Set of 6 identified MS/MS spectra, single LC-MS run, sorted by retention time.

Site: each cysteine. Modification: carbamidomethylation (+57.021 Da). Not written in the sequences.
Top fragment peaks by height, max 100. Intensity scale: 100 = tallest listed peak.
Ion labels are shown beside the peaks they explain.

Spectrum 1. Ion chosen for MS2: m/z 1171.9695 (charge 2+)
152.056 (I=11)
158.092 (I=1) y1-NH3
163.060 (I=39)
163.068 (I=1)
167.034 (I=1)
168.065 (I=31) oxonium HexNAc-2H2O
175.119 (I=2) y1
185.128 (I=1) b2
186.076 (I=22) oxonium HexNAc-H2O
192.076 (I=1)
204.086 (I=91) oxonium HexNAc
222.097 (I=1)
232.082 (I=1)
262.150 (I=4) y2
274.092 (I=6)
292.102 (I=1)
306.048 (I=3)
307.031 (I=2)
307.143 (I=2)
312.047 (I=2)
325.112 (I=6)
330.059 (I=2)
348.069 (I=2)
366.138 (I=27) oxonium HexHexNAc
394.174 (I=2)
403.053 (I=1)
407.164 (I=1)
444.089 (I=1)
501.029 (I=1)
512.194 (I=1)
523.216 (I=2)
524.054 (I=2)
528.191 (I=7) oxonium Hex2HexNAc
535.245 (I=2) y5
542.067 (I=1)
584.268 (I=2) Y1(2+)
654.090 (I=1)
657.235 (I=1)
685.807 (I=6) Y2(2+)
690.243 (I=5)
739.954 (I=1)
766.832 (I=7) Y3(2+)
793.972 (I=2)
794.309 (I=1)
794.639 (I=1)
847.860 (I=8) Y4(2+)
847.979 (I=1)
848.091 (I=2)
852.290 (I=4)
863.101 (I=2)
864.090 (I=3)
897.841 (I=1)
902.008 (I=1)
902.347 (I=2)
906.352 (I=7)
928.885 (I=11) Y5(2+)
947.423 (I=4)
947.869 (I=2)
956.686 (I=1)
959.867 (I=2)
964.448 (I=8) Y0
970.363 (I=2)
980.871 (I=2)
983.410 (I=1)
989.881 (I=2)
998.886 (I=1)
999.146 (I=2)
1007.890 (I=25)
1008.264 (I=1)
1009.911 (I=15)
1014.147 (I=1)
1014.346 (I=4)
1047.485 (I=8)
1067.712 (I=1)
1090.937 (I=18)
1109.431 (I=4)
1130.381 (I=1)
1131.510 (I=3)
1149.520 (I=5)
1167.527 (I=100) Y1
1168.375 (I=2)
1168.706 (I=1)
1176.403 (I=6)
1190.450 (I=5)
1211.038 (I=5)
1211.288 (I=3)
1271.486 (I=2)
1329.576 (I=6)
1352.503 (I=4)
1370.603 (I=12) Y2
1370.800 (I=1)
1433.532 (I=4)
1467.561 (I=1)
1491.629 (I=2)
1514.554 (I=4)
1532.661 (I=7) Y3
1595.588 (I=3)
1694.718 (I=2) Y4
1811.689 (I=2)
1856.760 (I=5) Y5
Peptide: ALMNGSESR with an N-glycan of about 1378 Da, composition not settled (highly likely, 90%)

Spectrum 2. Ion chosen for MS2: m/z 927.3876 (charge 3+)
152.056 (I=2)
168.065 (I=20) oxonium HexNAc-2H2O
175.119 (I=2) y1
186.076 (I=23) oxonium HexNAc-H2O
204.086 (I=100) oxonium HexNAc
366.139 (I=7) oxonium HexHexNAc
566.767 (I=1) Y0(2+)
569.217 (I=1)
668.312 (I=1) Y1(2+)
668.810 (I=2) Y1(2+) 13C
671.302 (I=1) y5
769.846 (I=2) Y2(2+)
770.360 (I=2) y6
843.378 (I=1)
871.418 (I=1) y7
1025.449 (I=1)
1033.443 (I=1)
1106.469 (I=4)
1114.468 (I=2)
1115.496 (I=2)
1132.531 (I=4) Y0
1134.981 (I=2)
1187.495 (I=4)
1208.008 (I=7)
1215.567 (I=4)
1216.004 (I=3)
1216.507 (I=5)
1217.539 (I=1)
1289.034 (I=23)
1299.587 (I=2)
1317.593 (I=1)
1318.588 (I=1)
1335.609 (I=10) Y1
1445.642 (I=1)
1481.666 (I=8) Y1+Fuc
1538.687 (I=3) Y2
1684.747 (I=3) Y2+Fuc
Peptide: N[+1647.6132]FTVACQHR (highly likely, 90%)

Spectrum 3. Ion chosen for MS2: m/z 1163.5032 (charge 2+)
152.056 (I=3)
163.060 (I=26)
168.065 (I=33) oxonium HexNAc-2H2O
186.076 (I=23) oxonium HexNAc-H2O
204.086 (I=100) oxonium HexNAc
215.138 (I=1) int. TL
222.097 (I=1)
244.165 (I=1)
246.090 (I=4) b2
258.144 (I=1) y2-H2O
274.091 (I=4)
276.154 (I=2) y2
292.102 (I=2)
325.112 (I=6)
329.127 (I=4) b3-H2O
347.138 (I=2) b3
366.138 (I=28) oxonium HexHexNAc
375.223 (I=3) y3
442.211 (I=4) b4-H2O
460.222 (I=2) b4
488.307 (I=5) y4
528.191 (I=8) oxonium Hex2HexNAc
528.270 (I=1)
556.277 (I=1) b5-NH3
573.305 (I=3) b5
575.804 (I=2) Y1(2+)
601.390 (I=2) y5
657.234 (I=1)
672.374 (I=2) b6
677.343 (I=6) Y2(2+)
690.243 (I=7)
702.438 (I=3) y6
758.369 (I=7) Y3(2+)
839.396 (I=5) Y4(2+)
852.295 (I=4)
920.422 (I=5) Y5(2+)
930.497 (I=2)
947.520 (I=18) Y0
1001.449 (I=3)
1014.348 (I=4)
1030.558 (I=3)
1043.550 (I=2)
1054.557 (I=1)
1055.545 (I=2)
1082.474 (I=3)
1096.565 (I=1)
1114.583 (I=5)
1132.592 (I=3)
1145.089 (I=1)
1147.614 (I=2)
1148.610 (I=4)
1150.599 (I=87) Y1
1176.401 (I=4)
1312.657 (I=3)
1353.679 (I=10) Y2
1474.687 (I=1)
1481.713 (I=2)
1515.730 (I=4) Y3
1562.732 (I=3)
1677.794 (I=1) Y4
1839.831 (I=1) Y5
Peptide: NMTLLVEK with an N-glycan of about 1378 Da, composition not settled (highly likely, 90%)

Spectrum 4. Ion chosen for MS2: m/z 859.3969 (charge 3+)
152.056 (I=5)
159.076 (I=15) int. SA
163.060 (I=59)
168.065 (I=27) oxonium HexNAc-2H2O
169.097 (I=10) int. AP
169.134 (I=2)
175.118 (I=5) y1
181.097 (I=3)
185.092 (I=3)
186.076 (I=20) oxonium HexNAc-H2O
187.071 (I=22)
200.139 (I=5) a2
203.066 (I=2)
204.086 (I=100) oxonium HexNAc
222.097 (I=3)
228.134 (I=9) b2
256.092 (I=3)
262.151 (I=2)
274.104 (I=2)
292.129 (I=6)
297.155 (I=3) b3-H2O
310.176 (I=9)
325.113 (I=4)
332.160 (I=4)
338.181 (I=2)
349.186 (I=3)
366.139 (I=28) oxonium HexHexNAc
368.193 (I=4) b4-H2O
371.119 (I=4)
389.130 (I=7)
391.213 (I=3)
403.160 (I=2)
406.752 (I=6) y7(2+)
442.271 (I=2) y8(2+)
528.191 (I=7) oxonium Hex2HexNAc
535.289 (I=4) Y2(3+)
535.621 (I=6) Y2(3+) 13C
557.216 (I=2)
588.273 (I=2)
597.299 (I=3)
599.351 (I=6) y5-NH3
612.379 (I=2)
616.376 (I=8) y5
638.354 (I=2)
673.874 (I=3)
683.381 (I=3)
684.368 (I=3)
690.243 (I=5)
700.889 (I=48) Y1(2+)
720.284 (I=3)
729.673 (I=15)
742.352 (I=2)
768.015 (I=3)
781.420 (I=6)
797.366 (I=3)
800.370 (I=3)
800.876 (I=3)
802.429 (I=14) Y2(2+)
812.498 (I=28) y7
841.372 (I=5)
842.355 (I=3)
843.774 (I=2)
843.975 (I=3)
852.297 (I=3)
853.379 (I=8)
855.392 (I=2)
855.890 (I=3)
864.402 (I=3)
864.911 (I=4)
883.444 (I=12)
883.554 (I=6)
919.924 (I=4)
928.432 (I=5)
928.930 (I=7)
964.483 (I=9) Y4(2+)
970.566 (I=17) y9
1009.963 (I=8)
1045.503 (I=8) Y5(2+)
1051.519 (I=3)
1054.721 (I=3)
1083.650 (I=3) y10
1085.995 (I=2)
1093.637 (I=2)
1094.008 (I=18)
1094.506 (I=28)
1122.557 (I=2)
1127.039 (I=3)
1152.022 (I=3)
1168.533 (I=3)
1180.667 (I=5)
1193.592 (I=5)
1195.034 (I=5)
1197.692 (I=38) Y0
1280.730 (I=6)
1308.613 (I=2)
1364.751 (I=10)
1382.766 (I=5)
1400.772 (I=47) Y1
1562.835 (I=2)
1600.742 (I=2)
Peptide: N[+1378.4757]LSAPVTLNLR (highly likely, 90%)

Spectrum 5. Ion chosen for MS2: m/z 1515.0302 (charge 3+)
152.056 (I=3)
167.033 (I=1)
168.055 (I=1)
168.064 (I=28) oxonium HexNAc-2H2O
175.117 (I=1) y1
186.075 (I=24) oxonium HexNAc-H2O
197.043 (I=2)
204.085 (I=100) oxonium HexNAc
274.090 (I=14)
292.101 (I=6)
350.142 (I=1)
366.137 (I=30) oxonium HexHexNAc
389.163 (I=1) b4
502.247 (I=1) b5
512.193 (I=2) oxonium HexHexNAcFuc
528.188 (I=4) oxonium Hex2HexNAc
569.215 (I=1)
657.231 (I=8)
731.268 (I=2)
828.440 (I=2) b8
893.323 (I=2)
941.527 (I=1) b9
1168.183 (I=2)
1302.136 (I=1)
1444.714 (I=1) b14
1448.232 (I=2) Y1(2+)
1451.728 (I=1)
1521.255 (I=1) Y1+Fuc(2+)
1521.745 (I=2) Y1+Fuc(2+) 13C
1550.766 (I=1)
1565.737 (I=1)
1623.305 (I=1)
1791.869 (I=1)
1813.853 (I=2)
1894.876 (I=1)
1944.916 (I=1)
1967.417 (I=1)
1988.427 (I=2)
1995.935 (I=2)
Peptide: SDSVILNVLYGPDAPTISPLNTSYR carrying about 1851 Da of N-glycan of unsettled composition (highly likely, 90%)

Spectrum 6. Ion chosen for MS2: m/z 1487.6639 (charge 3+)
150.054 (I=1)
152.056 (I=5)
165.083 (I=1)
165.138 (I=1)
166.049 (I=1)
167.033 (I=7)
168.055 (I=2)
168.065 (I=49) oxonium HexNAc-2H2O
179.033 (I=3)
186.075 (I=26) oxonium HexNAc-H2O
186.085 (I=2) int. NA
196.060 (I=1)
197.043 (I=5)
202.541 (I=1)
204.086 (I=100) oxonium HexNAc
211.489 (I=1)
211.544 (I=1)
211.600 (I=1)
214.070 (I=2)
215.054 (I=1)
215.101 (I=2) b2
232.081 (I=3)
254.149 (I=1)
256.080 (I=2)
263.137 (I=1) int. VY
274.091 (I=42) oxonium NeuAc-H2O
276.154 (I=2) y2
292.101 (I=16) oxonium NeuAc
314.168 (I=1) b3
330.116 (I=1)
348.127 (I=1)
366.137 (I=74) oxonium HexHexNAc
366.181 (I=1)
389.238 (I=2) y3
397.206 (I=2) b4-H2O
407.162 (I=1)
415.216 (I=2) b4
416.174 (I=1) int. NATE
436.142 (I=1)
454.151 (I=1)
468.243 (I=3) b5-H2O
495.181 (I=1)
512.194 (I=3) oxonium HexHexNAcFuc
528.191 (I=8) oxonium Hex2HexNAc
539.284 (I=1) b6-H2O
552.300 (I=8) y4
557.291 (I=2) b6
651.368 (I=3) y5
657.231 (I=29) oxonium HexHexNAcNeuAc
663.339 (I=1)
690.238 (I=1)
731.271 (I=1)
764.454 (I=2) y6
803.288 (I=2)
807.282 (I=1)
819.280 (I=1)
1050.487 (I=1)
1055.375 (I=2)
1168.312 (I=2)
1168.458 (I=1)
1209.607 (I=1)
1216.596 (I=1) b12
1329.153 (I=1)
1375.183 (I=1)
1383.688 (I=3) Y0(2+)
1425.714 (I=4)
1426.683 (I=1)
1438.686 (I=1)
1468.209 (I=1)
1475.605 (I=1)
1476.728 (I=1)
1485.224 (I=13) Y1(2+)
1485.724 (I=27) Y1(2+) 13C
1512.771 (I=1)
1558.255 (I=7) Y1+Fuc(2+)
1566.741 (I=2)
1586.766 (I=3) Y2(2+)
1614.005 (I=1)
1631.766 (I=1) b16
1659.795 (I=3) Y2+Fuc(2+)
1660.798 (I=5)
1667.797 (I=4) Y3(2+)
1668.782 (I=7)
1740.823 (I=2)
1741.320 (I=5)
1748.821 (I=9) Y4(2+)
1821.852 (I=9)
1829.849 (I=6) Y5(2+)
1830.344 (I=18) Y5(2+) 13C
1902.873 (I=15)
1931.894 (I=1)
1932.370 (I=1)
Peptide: DVVTAAGDMLKDN[+1694.6027]ATEEEILVYLEK (highly likely, 90%)

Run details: Proteolysis: trypsin. For these spectra the fragmentation method was HCD.